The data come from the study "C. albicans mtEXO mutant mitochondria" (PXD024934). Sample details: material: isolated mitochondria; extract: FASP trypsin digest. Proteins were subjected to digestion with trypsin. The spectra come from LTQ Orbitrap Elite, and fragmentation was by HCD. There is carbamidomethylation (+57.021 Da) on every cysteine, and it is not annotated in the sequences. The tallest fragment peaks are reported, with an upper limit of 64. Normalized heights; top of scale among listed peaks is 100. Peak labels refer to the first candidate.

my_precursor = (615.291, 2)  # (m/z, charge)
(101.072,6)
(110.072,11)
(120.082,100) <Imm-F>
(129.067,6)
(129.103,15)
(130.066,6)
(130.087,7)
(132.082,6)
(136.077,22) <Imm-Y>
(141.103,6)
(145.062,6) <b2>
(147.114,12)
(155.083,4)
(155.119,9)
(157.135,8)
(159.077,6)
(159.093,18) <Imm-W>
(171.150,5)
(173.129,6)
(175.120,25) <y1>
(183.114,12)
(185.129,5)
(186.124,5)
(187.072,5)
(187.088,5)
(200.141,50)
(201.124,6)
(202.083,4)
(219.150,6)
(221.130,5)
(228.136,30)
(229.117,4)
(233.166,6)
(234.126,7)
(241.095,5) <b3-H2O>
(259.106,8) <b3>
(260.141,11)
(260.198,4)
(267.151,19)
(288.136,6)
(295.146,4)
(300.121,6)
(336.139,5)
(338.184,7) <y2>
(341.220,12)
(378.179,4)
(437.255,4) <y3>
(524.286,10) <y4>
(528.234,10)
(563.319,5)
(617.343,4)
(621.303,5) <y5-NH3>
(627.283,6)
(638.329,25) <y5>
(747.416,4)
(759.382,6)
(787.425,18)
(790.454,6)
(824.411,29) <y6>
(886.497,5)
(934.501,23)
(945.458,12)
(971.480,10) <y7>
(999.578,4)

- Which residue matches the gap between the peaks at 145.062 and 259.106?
  The interval measures 114.044 and matches asparagine (N), residue mass 114.043.

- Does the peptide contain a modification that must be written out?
  No.

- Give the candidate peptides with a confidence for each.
  GSNFWNSVYR
Match probability: 99%

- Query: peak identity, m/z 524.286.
  m/z 524.286 represents y4, namely the last 4 residues (SVYR), charge 1+.

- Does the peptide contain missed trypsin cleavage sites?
  It has none.